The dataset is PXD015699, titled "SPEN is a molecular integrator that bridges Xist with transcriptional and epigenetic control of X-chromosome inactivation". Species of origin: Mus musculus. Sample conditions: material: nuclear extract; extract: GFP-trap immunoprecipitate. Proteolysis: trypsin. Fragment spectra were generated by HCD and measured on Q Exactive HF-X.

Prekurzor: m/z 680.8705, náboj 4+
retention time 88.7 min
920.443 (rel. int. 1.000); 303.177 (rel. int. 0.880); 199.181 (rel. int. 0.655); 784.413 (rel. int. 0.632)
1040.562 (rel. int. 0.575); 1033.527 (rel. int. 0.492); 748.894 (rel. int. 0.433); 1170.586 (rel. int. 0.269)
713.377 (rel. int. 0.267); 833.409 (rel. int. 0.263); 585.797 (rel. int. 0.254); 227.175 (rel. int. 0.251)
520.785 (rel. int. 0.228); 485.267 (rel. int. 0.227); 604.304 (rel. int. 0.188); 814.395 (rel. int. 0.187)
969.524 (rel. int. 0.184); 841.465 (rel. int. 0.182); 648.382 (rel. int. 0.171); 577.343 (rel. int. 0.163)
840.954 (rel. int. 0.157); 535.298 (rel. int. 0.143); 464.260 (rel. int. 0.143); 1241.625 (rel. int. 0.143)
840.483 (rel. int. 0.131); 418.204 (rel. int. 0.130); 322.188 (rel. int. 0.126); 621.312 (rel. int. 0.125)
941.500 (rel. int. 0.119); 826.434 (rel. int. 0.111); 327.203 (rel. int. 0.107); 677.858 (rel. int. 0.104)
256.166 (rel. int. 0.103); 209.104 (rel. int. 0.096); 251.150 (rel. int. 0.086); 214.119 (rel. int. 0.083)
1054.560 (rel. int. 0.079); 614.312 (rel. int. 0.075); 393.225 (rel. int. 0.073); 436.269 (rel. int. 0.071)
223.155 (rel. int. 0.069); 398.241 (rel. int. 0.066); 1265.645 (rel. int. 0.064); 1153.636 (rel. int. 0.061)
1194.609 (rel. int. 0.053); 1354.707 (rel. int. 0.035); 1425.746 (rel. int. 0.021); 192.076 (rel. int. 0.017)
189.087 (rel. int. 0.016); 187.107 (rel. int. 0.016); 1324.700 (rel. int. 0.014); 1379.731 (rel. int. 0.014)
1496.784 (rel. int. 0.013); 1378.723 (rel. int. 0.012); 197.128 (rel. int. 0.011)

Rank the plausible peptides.
LIEEKGAVEALAAALAHISGATSVDQR
How sure: 99%

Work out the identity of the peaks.
y9 = 920.443, y2 = 303.177, a2 = 199.181, y16++ = 784.413, b10 = 1040.562, y10 = 1033.527, y15++ = 748.894, y11 = 1170.586, y14++ = 713.377, y8 = 833.409, y11++ = 585.797, b2 = 227.175, b10++ = 520.785, y5 = 604.304, b9 = 969.524, y17++ = 840.954, y12 = 1241.625, b8 = 840.483, y3 = 418.204, int LAH = 322.188, y12++ = 621.312, int ALAA = 327.203, y13++ = 677.858, int ALA = 256.166, int AH = 209.104, int HI = 251.150, int AAA = 214.119, y22++ = 1054.560, int ALAH = 393.225, int HI-CO = 223.155, b11 = 1153.636, y13 = 1354.707, y14 = 1425.746, int TS = 189.087, int SV = 187.107, y15 = 1496.784

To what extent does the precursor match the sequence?
Computed m/z 680.8699, giving +0.9 ppm error.

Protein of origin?
Nucleolar RNA helicase 2 (Ddx21, Q9JIK5), residues 673 to 699.